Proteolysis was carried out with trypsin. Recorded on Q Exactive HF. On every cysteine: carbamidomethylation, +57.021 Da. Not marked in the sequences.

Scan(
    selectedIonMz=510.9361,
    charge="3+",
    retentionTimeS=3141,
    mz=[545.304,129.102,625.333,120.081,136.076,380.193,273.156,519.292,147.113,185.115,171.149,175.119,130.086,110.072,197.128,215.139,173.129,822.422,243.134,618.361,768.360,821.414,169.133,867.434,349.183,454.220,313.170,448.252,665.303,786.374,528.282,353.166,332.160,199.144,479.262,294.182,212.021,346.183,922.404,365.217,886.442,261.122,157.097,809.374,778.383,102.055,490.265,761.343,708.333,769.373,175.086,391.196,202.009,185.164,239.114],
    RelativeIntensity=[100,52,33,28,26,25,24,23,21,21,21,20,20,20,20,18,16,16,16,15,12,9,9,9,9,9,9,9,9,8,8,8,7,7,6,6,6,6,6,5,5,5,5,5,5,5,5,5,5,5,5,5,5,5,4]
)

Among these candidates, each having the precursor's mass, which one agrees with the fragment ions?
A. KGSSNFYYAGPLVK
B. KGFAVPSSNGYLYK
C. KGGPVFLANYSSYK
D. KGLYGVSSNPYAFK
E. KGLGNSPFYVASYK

Best fit: D
Totals of matched b and y ions: 2 for A, 1 for B, 2 for C, 8 for D and 1 for E.

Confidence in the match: firm
Identified fragments: 147.113 y1 | 294.182 y2 | 365.217 y3 | 528.282 y4 | 625.333 y5 | 313.170 y5^2 | 519.292 b5 | 618.361 b6 | 129.102 y1-H2O | 130.086 y1-NH3 | 332.160 internal PYA | 391.196 internal GLYG | 120.081 immonium F | 136.076 immonium Y